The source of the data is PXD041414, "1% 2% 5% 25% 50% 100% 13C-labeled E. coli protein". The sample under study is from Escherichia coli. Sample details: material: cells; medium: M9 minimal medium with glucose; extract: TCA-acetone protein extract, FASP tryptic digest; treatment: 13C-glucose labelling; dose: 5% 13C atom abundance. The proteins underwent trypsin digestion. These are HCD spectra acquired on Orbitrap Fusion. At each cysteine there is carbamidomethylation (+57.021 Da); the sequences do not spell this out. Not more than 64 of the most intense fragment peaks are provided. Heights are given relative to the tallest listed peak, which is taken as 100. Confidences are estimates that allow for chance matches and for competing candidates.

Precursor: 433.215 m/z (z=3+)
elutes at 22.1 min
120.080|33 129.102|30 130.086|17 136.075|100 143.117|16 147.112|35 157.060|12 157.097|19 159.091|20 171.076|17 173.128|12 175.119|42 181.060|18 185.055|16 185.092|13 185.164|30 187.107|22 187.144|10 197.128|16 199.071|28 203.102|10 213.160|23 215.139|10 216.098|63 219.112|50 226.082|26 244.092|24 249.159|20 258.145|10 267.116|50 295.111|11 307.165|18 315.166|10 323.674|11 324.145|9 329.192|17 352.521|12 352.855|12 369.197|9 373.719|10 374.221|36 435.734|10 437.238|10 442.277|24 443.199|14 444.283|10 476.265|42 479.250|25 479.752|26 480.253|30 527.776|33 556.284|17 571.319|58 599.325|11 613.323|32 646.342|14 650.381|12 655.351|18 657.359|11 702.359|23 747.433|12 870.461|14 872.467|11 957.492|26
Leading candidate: NEPSGSLHGLMR [0.99]
Modified residues: none | Elemental formula: C53H88N18O18S | Calculated mass: 1296.6245 Da | Cleavages seen: 6 of 11 | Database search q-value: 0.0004 | Species: Escherichia coli
Ions assigned:
175.119	y1
216.098	a2
226.082	b2-H2O
244.092	b2
258.145	int GSL
307.165	y5^2
435.734	y8^2
476.265	y4
479.250	y9^2
479.752	y9^2 iso1
480.253	y9^2 iso2
527.776	y10^2
613.323	y5
870.461	y8
957.492	y9